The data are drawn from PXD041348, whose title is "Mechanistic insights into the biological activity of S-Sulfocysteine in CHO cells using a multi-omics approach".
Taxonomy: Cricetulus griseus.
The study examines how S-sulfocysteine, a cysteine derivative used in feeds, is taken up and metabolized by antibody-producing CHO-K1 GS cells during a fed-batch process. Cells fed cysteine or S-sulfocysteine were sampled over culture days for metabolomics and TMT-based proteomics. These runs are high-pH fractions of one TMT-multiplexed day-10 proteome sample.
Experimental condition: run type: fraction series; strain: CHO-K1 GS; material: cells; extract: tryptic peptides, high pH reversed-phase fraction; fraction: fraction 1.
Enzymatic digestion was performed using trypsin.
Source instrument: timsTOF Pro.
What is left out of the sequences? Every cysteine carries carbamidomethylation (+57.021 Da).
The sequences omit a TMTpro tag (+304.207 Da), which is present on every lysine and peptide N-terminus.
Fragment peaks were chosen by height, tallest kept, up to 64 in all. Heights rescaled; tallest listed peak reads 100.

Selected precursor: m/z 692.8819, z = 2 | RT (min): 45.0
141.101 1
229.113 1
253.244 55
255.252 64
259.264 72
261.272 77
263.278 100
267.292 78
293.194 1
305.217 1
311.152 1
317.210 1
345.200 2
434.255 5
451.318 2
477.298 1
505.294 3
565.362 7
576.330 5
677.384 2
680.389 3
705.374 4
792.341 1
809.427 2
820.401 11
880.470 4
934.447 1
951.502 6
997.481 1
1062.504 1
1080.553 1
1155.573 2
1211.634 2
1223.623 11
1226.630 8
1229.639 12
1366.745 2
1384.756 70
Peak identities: 451.32 (y1 +K) | 565.36 (y3 +GG) | 680.39 (y4 +D) | 809.43 (y5 +E) | 880.47 (y6 +A) | 951.50 (y7 +A) | 434.26 (b1 +E) | 505.29 (b2 +A) | 576.33 (b3 +A) | 705.37 (b4 +E) | 820.40 (b5 +D) | 934.45 (b7 +GG) | 477.30 (a2) | 1384.76 (precursor)
Interpretation: EAAEDGGK - highly likely
PTMs: only the fixed ones
Molecular formula: C46[13C]14H99N11[15N]4O21
Mass error: +0.1 ppm
Matched intensity: 20%
Backbone bonds with an ion: 6 of 7
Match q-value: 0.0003
Precursor neutral mass: 1383.749 Da
Residues the ladder does not order: none